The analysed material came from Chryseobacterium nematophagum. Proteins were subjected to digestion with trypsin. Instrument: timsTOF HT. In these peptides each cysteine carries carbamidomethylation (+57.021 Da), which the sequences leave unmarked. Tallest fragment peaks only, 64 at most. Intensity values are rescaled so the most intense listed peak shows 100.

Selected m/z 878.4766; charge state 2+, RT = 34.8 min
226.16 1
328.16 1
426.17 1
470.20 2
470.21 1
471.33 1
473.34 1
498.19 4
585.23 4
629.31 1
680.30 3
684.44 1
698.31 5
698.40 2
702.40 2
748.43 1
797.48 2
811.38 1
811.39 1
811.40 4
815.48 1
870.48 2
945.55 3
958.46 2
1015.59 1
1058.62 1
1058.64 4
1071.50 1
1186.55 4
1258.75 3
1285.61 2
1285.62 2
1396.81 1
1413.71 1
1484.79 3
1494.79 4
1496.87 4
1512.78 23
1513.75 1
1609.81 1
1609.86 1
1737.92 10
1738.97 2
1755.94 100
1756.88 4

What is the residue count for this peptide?
It has 16 residues.

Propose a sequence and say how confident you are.
* GSDTHSLIFNNVKVPK [almost certain, 99%]

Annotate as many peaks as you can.
y_4 (471.33); y_6 (684.44); y_8 (945.55); y_9 (1058.64); y_11 (1258.75); y_12(2+) (698.40); y_13 (1496.87); b_5 (498.19); b_6 (585.23); b_7 (698.31); b_8 (811.40); b_9 (958.46); b_11 (1186.55); b_12 (1285.62); b_13 (1413.71); b_14 (1512.78); b_15 (1609.81); y_2-H2O (226.16); b_7-H2O (680.30); b_14-H2O (1494.79); a_5 (470.20); a_14 (1484.79); precursor (1755.94); int NNV (328.16)

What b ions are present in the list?
b5, b6, b7, b8, b9, b11, b12, b13, b14 and b15.

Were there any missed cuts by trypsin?
Uncut after K13; total 1.